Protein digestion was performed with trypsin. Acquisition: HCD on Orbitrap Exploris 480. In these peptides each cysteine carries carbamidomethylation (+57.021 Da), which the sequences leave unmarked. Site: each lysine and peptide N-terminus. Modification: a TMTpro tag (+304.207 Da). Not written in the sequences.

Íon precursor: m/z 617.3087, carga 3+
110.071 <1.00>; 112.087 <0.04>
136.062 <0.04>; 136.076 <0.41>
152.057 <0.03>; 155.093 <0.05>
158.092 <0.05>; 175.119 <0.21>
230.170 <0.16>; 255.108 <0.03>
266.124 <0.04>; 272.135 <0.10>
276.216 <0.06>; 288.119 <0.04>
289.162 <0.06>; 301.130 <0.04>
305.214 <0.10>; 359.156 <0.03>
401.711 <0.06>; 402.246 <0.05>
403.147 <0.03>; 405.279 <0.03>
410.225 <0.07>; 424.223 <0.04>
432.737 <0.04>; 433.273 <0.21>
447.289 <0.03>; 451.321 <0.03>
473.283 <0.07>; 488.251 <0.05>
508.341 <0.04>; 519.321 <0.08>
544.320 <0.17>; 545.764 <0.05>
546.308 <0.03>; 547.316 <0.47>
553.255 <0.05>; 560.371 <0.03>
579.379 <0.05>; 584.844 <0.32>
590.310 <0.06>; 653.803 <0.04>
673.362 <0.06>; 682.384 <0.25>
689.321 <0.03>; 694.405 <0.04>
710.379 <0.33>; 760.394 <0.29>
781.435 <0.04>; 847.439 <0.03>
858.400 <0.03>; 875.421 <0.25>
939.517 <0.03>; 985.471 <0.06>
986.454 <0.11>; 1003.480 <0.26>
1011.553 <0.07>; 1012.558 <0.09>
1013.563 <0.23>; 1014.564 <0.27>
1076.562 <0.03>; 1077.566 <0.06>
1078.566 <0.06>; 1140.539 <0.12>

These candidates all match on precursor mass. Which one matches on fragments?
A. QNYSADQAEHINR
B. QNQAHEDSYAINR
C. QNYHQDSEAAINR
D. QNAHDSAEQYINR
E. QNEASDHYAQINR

C
Per candidate, the matched b and y ions number 7 for A, 7 for B, 19 for C, 5 for D and 5 for E.

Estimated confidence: 99%
Assigned peaks: 175.12 y1, 289.16 y2, 402.25 y3, 473.28 y4, 544.32 y5, 673.36 y6, 760.39 y7, 875.42 y8, 1003.48 y9, 1140.54 y10, 433.27 b1, 547.32 b2, 710.38 b3, 847.44 b4, 424.22 b4^2+, 488.25 b5^2+, 545.76 b6^2+, 653.80 b8^2+, 689.32 b9^2+, 158.09 y1-NH3, 272.14 y2-NH3, 858.40 y8-NH3, 985.47 y9-H2O, 986.45 y9-NH3, 405.28 a1, 519.32 a2, 682.38 a3, 266.12 int HQ, 288.12 int SEA, 301.13 int YH, 359.16 int SEAA, 403.15 int DSEA, 110.07 Imm-H, 112.09 Imm-R-NH3, 136.08 Imm-Y, 305.21 tag ion